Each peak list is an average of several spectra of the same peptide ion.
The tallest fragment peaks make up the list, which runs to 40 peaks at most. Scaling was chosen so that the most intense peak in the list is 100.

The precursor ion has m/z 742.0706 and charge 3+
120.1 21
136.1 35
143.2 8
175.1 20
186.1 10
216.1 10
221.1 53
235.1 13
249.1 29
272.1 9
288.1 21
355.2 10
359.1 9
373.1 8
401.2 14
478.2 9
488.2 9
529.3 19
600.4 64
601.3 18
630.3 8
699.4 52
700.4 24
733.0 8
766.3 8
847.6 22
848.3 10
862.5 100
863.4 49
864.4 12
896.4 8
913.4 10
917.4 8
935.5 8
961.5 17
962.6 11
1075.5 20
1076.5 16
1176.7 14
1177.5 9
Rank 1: TFSGIAAETGLTNVYVAQLLR
Match confidence: high
Runners-up: none
Formula: C100H162N26O31
Intensity explained: 82%
Cleavages seen: 12 of 20
Protein: Cyanate hydratase (CYN, B6TTW1)
Organism: Zea mays
Annotated peaks: 120.1 F immonium; 136.1 Y immonium; 175.1 y1; 221.1 a2; 249.1 b2; 288.1 y2; 401.2 y3; 478.2 a5; 488.2 b5-H2O; 529.3 y4; 600.4 y5; 601.3 y5 iso1; 630.3 b7-H2O; 699.4 y6; 700.4 y6 iso1; 848.3 b17 2+; 862.5 y7; 863.4 y7 iso1; 917.4 b10-H2O; 935.5 b10; 961.5 y8; 962.6 y8 iso1; 1075.5 y9; 1076.5 y9 iso1; 1176.7 y10; 1177.5 y10 iso1

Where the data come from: Sample species: Zea mays. Fragment ions were generated by HCD. Expect fragment mass errors of up to 0.5 m/z.